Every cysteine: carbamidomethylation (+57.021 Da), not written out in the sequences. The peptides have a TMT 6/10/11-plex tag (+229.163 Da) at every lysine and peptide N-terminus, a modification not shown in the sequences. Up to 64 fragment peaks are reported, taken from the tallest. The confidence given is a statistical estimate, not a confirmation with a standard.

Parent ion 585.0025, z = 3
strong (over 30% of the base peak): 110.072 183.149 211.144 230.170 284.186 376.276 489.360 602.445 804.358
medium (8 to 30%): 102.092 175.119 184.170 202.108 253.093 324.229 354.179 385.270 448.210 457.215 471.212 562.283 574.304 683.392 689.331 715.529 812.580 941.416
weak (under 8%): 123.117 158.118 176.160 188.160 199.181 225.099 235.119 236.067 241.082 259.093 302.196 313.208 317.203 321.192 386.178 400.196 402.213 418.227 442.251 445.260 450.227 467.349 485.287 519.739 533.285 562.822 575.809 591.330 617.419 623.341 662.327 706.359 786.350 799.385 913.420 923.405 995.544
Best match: SQEDDHPIIIK
Posterior probability: 0.99
Mods: only the fixed ones; Chemical formula: C72[13C]8H131N17[15N]2O24; Precursor error: +1.9 ppm; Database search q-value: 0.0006; Species: Mus musculus; Precursor neutral mass: 1751.986 Da; Order not fixed by the main ion series: none
Peaks accounted for: 376.28 is y(1) | 489.36 is y(2) | 602.45 is y(3) | 715.53 is y(4) | 812.58 is y(5) | 317.20 is b(1) | 445.26 is b(2) | 574.30 is b(3) | 689.33 is b(4) | 804.36 is b(5) | 941.42 is b(6) | 471.21 is b(6)++ | 519.74 is b(7)++ | 786.35 is b(5)-H2O | 923.41 is b(6)-H2O | 913.42 is a(6) | 183.15 is internal PI-CO | 211.14 is internal PI | 225.10 is internal DH-CO | 235.12 is internal HP | 253.09 is internal DH | 324.23 is internal PII | 110.07 is immonium H | 230.17 is tag ion

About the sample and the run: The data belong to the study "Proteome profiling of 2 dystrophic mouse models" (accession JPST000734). The biological source of the sample is Mus musculus. Experimental condition: strain: C57BL/6 background; material: tibialis anterior muscle; health: mixed: healthy and Duchenne muscular dystrophy models; multiplexed genotypes: wild type, mdx, mdx52 (3 mice each); fraction: IEF fraction 48. Enzyme used for proteolysis: trypsin. Recorded with HCD fragmentation (instrument: Q Exactive).